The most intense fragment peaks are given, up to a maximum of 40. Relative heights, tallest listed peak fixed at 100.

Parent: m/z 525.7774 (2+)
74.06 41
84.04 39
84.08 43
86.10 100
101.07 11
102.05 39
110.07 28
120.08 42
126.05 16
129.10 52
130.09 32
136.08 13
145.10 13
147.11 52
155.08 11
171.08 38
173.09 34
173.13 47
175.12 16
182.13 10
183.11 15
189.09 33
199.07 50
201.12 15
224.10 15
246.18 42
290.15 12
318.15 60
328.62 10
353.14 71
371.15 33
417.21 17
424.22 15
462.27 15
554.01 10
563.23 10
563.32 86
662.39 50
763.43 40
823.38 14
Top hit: ESATVTCLVK
Probability: 99%
Could also be: none found
PTMs: none
Monoisotopic mass: 1049.5427 Da
Bonds covered: 6 of 9
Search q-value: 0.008
Protein's organism: Felis catus
Precursor neutral mass: 1049.540 Da
Order not fixed by the main ion series: E1-A3, C7-L8
Fragment matches: 74.06 is T immonium, 84.04 is E-H2O immonium, 84.08 is K-NH3 immonium, 86.10 is L/I immonium, 102.05 is a1+, 129.10 is y1-H2O+, 130.09 is y1-NH3+, 145.10 is AT-CO internal, 147.11 is y1+, 155.08 is AT-H2O internal, 173.09 is AT internal, 173.13 is TV-CO internal, 183.11 is TV-H2O internal, 189.09 is a2+, 199.07 is b2-H2O+, 201.12 is TV internal, 246.18 is y2+, 318.15 is TCL internal, 371.15 is b4-H2O+, 417.21 is VTCL internal, 462.27 is y4+, 563.32 is y5+, 662.39 is y6+, 763.43 is y7+

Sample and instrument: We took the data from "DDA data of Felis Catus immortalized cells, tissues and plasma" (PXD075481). Source organism: Felis catus. Sample conditions: material: brain tissue; health: healthy. Proteolytic enzyme: trypsin. Instrument: Q Exactive HF, HCD.